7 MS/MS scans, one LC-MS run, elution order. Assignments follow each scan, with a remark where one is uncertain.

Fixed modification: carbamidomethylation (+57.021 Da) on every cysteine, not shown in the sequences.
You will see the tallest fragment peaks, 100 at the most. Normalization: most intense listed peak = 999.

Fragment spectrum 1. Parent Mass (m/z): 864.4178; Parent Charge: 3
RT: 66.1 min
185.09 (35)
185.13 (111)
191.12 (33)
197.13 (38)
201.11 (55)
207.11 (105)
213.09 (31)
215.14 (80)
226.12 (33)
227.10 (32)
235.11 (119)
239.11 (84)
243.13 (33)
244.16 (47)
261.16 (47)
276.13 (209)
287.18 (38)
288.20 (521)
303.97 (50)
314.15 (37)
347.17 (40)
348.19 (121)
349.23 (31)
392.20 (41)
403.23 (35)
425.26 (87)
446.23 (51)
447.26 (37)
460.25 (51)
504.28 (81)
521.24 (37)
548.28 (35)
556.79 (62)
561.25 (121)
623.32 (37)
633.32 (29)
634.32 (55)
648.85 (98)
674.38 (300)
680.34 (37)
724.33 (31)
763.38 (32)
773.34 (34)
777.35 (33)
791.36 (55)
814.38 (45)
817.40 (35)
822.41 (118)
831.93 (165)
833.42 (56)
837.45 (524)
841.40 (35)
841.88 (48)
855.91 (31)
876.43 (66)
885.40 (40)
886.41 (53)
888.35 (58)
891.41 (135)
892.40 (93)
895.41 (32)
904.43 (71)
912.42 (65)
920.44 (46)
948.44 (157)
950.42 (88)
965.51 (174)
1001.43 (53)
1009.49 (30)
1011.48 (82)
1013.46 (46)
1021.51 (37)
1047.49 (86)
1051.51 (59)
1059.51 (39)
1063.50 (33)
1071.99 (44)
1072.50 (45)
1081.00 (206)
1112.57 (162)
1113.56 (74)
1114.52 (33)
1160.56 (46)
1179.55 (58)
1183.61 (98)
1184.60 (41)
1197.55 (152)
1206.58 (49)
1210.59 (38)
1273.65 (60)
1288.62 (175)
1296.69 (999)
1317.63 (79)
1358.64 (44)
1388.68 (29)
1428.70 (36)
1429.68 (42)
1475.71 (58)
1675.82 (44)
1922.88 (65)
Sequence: GIWHNDN[Ammonia-loss]KSFLVWVNEEDHLR
Match probability: 0.20
Other possibilities: GIWHN[Ammonia-loss]DNKSFLVWVNEEDHLR, probability 0.20
Peak annotations, taking the likeliest candidate: y2 = 288.20, y3 = 425.26, y13(2+) = 822.41, y7-NH3 = 895.41, y7 = 912.42, b8 = 948.44, y8 = 1011.48, y9-H2O = 1179.55, y9 = 1197.55, b16 = 1922.88

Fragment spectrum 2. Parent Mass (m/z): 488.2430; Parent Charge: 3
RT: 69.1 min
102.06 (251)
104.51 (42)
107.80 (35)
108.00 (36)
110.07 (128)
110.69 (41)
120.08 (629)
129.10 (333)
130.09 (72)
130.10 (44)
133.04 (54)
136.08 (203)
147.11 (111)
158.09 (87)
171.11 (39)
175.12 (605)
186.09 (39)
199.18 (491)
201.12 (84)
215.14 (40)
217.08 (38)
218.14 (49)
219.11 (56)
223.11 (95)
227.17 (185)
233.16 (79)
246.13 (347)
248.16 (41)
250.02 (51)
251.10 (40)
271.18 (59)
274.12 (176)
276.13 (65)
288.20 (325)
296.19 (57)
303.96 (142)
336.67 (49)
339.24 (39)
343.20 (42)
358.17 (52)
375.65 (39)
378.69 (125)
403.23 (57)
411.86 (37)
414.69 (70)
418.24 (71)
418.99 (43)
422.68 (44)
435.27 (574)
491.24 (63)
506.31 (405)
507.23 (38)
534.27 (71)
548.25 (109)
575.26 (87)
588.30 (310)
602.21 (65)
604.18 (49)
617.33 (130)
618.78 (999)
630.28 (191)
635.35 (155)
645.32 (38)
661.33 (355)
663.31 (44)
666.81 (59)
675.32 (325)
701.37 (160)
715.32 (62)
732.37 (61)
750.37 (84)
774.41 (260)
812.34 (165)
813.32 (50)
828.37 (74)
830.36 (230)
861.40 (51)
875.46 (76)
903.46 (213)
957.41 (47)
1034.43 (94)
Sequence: LLSYVDDEAFIR plus a sodium ion in place of a proton (+21.982 Da), site not determined
Match probability: 0.90
Peak annotations: imm. E = 102.06, imm. F = 120.08, imm. Y = 136.08, y1-NH3 = 158.09, y1 = 175.12, a2 = 199.18, int LS = 201.12, y3(2+) = 218.14, int AF = 219.11, int SY-CO = 223.11, b2 = 227.17, int SY = 251.10, y2-NH3 = 271.18, y2 = 288.20, b3-H2O = 296.19, y3-NH3 = 418.24, y3 = 435.27, y4 = 506.31, y9(2+) = 575.26, y5-H2O = 617.33, y10(2+) = 618.78, y5 = 635.35, y11-NH3(2+) = 666.81, y11(2+) = 675.32, y6-H2O = 732.37, y6 = 750.37, b7 = 828.37, b8 = 957.41

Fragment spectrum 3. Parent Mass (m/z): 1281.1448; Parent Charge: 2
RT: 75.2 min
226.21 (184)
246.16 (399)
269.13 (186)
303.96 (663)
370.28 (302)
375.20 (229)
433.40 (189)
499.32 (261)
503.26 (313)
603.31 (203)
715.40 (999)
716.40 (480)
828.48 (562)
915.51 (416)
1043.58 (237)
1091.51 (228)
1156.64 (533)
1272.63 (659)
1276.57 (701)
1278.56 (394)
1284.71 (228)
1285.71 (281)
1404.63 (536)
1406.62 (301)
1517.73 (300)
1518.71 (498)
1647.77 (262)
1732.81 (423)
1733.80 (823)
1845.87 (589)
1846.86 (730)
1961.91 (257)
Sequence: KKLETDISQIQGEMEDIVQEAR with an M+1 precursor
Match probability: 0.70
Other possibilities: KKLETDISQIQGEMEDIVQ[Deamidated]EAR, probability 0.15
Peak annotations, taking the likeliest candidate: y2 = 246.16, b3 = 370.28, y3 = 375.20, b4 = 499.32, y4 = 503.26, b6 = 715.40, b7 = 828.48, b8 = 915.51, b9 = 1043.58, b10 = 1156.64, y11 = 1276.57, b11 = 1284.71, b11 isotope = 1285.71, y12 = 1404.63, y13 = 1517.73, y15 = 1732.81, y15 isotope = 1733.80, b16 = 1845.87

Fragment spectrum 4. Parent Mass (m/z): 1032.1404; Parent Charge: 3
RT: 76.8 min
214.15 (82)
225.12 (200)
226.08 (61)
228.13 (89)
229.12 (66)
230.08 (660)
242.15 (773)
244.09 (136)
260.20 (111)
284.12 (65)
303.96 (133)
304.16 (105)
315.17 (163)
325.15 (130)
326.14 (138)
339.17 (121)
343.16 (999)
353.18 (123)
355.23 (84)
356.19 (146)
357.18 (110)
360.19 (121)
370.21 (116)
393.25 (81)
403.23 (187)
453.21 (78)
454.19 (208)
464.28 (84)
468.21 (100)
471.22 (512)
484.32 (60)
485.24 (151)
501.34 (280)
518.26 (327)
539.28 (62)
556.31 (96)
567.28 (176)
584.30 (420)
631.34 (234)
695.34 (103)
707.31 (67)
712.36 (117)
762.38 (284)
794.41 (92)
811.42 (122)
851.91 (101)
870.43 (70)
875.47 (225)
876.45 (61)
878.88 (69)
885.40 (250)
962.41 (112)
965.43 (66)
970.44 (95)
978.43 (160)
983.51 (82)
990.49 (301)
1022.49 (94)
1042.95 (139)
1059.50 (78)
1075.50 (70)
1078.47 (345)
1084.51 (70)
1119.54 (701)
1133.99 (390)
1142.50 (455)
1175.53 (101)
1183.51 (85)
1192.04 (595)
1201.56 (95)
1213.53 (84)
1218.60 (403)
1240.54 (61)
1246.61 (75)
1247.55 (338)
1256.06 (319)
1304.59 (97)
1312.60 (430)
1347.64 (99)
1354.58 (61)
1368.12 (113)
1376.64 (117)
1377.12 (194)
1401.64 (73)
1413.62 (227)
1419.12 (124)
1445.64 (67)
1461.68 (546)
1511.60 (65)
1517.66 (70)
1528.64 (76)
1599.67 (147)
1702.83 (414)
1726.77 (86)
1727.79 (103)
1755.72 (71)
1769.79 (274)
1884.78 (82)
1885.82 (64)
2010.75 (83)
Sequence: NDLQLQVQAEQDNLADAEERCDQLIK with a potassium ion in place of a proton (+37.956 Da) (unlocalised)
Match probability: 0.40
Peak annotations: int LQ-CO = 214.15, int QV = 228.13, int DL = 229.12, b2 = 230.08, int LQ = 242.15, int QD = 244.09, y2 = 260.20, a3 = 315.17, b3-H2O = 325.15, b3-NH3 = 326.14, b3 = 343.16, int LQL = 355.23, int QVQ = 356.19, int DLQ = 357.18, int QLQ = 370.21, b4-H2O = 453.21, b4-NH3 = 454.19, b4 = 471.22, y4-NH3 = 484.32, y4 = 501.34, a5 = 556.31, b5-NH3 = 567.28, b5 = 584.30, b6-NH3 = 695.34, b6 = 712.36, b7-NH3 = 794.41, b7 = 811.42, y16(2+) = 978.43, y17(2+) = 1042.95, y18(2+) = 1078.47, y19-NH3(2+) = 1133.99, y19(2+) = 1142.50, y20-NH3(2+) = 1183.51, y20(2+) = 1192.04, y21-NH3(2+) = 1247.55, y21(2+) = 1256.06, y22(2+) = 1312.60, y23-NH3(2+) = 1368.12, y23(2+) = 1376.64

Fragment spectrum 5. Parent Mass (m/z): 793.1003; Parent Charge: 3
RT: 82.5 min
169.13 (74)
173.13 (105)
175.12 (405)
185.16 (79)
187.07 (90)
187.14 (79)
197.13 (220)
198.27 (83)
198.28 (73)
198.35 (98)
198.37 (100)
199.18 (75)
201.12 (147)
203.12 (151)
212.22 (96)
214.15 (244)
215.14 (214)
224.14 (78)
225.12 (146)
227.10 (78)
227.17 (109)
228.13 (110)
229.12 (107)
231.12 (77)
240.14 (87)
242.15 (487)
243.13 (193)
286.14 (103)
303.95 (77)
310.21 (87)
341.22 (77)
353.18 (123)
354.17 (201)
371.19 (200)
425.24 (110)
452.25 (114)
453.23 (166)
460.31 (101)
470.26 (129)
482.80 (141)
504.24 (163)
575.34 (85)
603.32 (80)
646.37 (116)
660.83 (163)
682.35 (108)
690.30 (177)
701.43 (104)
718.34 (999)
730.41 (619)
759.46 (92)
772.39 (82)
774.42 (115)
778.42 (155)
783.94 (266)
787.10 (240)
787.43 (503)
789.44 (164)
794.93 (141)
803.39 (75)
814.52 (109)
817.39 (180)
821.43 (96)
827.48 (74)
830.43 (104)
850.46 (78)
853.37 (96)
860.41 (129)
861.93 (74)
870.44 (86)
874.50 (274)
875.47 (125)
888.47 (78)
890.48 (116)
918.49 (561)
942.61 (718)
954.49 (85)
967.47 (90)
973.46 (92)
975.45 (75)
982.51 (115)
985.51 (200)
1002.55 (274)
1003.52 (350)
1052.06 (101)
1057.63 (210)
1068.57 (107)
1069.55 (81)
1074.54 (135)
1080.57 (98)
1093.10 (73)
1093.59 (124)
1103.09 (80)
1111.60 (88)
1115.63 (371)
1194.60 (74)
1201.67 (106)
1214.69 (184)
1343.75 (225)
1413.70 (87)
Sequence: AGLLGLLEEMRDDKLAQLITR + a sodium ion in place of a proton (+21.982 Da) (site open)
Match probability: 0.90
Peak annotations: y1 = 175.12, int IT-CO = 187.14, int IT-H2O = 197.13, int LL-CO = 199.18, a3 = 214.15, int IT = 215.14, b3-H2O = 224.14, int LL = 227.17, b3 = 242.15, int GLLG = 341.22, b11(2+) = 603.32, b12(2+) = 660.83, y6 = 701.43, b13(2+) = 718.34, y12(2+) = 730.41, precursor-H2O(3+) = 787.10, precursor-NH3(3+) = 787.43, b8 = 789.44, y13(2+) = 794.93, y7 = 814.52, b15-NH3(2+) = 830.43, y14-NH3(2+) = 861.93, y14(2+) = 870.44, b9 = 918.49, y8 = 942.61, y17-NH3(2+) = 1003.52, y9 = 1057.63, y18(2+) = 1068.57, b20-H2O(2+) = 1093.10, b20-NH3(2+) = 1093.59

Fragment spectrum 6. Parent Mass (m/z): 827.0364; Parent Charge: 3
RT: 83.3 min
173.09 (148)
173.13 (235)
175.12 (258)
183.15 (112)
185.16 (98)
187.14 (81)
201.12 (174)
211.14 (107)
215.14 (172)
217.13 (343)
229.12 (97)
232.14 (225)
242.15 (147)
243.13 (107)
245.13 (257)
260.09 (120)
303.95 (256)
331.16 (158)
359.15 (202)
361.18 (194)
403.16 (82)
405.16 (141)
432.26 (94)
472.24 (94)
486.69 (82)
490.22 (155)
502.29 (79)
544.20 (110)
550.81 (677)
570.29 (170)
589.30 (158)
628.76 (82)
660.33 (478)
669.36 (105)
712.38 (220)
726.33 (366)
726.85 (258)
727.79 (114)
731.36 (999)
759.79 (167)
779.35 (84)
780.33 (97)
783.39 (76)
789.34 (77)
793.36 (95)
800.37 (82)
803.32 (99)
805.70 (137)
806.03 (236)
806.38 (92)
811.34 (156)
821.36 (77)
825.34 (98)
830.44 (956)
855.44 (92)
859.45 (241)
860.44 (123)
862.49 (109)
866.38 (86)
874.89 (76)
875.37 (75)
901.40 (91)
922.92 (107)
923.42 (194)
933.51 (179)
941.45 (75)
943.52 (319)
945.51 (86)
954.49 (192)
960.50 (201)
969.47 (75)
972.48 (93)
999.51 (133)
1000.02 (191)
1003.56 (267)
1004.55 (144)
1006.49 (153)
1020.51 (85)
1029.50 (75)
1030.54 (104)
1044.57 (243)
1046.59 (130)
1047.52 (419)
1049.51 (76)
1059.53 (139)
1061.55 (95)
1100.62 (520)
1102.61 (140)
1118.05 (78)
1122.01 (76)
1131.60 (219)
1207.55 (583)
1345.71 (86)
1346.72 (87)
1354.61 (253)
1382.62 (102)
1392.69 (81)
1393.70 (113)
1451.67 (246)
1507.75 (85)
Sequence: TASEM[Oxidation]VLADDNFSTIVAAVEEGR and a potassium ion in place of a proton (+37.956 Da), position not fixed by the fragments
Match probability: 0.90
Peak annotations: b2 = 173.09, y1 = 175.12, y2 = 232.14, int VAA = 242.15, y3 = 361.18, y4 = 490.22, y5 = 589.30, y6 = 660.33, y7 = 731.36, y22(3+) = 793.36, precursor-NH3(3+) = 821.36, y8 = 830.44, y16(2+) = 866.38, y17(2+) = 922.92, y17(2+) isotope = 923.42, y9 = 943.52, y10 = 1044.57, y11 = 1131.60, y13 = 1392.69, y13 isotope = 1393.70, y14 = 1507.75

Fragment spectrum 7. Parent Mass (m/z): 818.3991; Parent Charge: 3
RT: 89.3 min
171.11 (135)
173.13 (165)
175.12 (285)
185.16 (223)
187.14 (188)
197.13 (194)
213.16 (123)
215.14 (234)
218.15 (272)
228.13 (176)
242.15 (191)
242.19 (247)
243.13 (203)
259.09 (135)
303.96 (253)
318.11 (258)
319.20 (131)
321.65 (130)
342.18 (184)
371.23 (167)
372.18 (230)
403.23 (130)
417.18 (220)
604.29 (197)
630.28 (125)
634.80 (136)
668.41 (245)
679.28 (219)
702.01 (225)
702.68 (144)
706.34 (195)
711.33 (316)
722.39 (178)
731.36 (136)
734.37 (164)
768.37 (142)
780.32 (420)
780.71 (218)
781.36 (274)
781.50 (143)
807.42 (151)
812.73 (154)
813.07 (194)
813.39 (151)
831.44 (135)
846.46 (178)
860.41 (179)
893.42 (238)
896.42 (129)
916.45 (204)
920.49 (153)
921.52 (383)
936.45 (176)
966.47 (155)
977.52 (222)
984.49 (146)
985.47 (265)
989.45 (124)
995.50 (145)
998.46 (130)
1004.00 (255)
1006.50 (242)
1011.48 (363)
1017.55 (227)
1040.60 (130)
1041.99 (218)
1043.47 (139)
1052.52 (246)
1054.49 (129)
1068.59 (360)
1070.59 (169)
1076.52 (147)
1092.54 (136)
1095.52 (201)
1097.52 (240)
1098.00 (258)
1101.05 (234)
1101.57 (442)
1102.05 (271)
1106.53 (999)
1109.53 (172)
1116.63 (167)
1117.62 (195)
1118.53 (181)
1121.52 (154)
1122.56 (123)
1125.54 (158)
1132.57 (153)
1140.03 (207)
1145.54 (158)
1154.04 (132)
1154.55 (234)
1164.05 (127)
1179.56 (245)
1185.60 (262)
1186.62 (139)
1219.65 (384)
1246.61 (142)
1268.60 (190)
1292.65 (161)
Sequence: IKELTERAEDEEEINAELTAK and a sodium ion in place of a proton (+21.982 Da), position not fixed by the fragments
Match probability: 0.25
Peak annotations: y2 = 218.15, b2 = 242.19, y3 = 319.20, b3 = 371.23, y11(2+) = 634.80, y20(3+) = 780.71, precursor-NH3(3+) = 812.73, y17(2+) = 985.47, b17(2+) = 1011.48, y18(2+) = 1041.99, b9 = 1070.59, y19-H2O(2+) = 1097.52, y19-NH3(2+) = 1098.00, y19(2+) = 1106.53, b19-H2O(2+) = 1109.53, b19(2+) = 1118.53, b20-NH3(2+) = 1145.54, b20(2+) = 1154.04, b20(2+) isotope = 1154.55, b10 = 1185.60, y11 = 1268.60

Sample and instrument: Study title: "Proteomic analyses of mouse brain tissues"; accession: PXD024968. The biological material was derived from Mus musculus. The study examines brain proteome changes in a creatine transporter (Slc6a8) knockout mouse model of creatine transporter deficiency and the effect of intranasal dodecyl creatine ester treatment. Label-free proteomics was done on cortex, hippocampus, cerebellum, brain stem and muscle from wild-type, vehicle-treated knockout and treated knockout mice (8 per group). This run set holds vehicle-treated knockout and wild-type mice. The protease used was trypsin. Acquisition details: instrument Q Exactive HF, fragmentation HCD.